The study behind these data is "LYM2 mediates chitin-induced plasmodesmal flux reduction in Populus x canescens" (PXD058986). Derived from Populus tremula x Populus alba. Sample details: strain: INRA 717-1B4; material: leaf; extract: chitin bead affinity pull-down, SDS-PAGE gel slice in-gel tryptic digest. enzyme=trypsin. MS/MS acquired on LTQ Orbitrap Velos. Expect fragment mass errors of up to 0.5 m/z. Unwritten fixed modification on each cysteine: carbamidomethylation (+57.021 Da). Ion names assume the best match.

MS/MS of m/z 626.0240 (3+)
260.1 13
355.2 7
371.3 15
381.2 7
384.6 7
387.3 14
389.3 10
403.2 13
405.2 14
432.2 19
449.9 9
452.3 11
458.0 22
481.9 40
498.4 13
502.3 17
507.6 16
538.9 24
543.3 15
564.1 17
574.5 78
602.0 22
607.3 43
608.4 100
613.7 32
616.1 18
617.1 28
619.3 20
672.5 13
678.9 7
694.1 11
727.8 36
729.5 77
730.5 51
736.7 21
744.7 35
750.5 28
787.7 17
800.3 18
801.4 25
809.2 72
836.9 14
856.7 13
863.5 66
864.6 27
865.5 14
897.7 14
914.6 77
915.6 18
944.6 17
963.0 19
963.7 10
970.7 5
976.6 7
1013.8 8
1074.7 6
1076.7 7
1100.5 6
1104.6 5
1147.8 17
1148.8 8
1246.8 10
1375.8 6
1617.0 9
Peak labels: y3 +EIK (389.3), y6 +VQL (729.5), y8 +NA (914.6), y8^2 (458.0), y9 +V (1013.8), y9^2 (507.6), y10^2 +L (564.1), y13^2 +PTF (736.7), y15^2 +VT (836.9), b4 (405.2), b7 +PTF (750.5), b8 +L (863.5), b8^2 (432.2), b9^2 +V (481.9), b10 +N (1076.7), b10^2 (538.9), b11 +A (1147.8), b11^2 (574.5), b12 +V (1246.8), b14^2 +QL (744.7), b15 +E (1617.0), b15^2 (809.2), y3-H2O (371.3), y9-H2O^2 (498.4), b4-H2O (387.3), b9-H2O (944.6), b5 or y4 (502.3), b16-H2O^2 or y16-NH3^2 (856.7), b8 iso1 (864.6), y8 iso1 (915.6), b11 iso1 (1148.8)
Rank 1: FGVTPTFLVNAVQLEIK
Confidence in the match: 0.99
Calculated mass: 1875.0506 Da | Order taken from the database: F1-G2, V3-T4, P5-F7, Q13-L14, I16-K17